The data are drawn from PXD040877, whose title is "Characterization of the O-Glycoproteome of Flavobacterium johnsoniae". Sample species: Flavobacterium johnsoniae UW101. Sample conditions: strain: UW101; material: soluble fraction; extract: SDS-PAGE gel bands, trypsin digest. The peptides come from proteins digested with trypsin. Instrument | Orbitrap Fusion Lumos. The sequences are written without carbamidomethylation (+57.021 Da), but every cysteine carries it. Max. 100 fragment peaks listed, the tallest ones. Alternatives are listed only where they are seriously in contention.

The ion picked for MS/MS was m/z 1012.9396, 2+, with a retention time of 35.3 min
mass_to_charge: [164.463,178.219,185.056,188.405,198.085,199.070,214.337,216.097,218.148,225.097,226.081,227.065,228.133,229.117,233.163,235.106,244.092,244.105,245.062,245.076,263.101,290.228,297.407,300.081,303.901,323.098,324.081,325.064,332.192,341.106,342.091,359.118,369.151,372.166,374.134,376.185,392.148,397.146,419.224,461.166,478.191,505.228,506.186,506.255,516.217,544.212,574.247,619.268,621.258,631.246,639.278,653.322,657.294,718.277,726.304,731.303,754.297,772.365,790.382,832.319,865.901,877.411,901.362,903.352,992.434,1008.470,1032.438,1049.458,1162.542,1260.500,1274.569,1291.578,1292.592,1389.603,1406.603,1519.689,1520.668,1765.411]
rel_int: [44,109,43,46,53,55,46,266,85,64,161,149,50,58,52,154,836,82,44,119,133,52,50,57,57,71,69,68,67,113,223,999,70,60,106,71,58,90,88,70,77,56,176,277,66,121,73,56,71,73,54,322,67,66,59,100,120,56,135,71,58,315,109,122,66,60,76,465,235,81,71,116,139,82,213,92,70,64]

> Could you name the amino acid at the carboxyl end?
K = lysine.

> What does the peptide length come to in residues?
Length: 18 residues.

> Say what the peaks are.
{"218.15": "y2 +AK", "332.19": "y3 +N", "419.22": "y4 +S", "506.26": "y5 +S", "653.32": "y6 +F", "790.38": "y7 +H", "877.41": "y8 +S", "992.43": "y9 +D", "1049.46": "y10 +G", "1162.54": "y11 +I", "1291.58": "y12 +E", "1406.60": "y13 +D", "1519.69": "y14 +L", "244.09": "b2 +NE", "359.12": "b3 +D", "506.19": "b4 +F", "619.27": "b5 +L", "772.37": "y7-18", "1032.44": "y10-17", "1274.57": "y12-17", "226.08": "b2-18", "227.07": "b2-17", "341.11": "b3-18", "342.09": "b3-17", "216.10": "a2", "478.19": "a4", "225.10": "internal SH", "229.12": "internal LD", "235.11": "internal FS", "245.08": "internal ED", "263.10": "internal DF", "372.17": "internal SHF", "376.19": "internal DFL", "397.15": "internal GDSH", "505.23": "internal EDFL", "1292.59": "y12 isotope"}

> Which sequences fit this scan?
* NEDFLDEIGDSHFSSNAK: confident, 99%